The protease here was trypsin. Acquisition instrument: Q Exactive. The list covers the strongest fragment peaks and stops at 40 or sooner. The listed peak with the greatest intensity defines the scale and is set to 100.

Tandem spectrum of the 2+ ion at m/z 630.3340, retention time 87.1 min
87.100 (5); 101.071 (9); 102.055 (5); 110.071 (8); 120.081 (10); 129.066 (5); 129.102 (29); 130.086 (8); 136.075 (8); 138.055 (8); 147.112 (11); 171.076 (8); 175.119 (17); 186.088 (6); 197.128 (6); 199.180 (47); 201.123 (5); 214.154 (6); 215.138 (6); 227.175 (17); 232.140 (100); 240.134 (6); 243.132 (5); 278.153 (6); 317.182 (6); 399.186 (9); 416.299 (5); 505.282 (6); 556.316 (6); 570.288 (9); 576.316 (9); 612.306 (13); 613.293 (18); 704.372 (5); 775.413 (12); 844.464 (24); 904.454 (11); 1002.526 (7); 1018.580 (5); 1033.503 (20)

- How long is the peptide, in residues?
  Peptide length = 11 residues.

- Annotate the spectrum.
  199.180 a2+ | 129.102 y1-H2O+ | 1033.503 y9+ | 227.175 b2+ | 775.413 y7+ | 147.112 y1+ | 904.454 y8+ | 576.316 y5+ | 101.071 immonium Q | 130.086 y1-NH3+ | 278.153 y2+ | 505.282 y4+ | 704.372 y6+ | 102.055 immonium E

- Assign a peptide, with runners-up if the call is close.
  LLEEAQANIMK
Match probability: 0.99
Not ruled out: none found

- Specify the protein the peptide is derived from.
  KIAA1217 (KIAA1217, F7HMM9, Macaca mulatta), residues 1016 to 1026; number of other genes with the same peptide: 1.

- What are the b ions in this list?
  b2.